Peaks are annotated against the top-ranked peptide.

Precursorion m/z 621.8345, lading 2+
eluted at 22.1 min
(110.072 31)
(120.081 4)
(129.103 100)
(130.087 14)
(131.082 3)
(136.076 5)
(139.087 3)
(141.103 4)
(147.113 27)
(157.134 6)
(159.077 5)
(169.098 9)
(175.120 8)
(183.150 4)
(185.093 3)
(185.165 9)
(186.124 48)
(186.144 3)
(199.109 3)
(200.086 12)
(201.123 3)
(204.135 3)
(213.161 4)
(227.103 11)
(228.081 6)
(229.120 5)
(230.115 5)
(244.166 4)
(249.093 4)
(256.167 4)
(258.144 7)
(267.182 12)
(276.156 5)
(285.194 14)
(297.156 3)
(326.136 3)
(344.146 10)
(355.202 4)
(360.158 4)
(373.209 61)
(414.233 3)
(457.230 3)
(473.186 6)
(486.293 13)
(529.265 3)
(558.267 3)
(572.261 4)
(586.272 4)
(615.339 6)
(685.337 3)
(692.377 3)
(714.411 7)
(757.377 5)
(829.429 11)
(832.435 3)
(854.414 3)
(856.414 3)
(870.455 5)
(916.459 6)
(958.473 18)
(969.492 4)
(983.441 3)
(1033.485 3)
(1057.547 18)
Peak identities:
| m/z | ion |
|---|---|
| 147.11 | y1 |
| 276.16 | y2 |
| 373.21 | y3 |
| 486.29 | y4 |
| 615.34 | y5 |
| 714.41 | y6 |
| 829.43 | y7 |
| 958.47 | y8 |
| 1057.55 | y9 |
| 186.12 | b2 |
| 285.19 | b3 |
| 414.23 | b4 |
| 529.27 | b5 |
| 757.38 | b7 |
| 870.46 | b8 |
| 129.10 | y1-18 |
| 130.09 | y1-17 |
| 258.14 | y2-18 |
| 355.20 | y3-18 |
| 169.10 | b2-17 |
| 267.18 | b3-18 |
| 199.11 | internal PE-28 |
| 201.12 | internal VE-28 |
| 227.10 | internal PE |
| 229.12 | internal VE |
| 326.14 | internal VED-18 |
| 344.15 | internal VED |
| 457.23 | internal DVEL |
| 473.19 | internal EDVE |
What it could be: {"GKVEDVELPEK": "very strong"}
Calculated monoisotopic mass: 1241.6503 Da; Mass error: +3.3 ppm; Intensity explained: 71%; Bond coverage: 9 of 10

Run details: The digestion used trypsin. Fragmentation = HCD.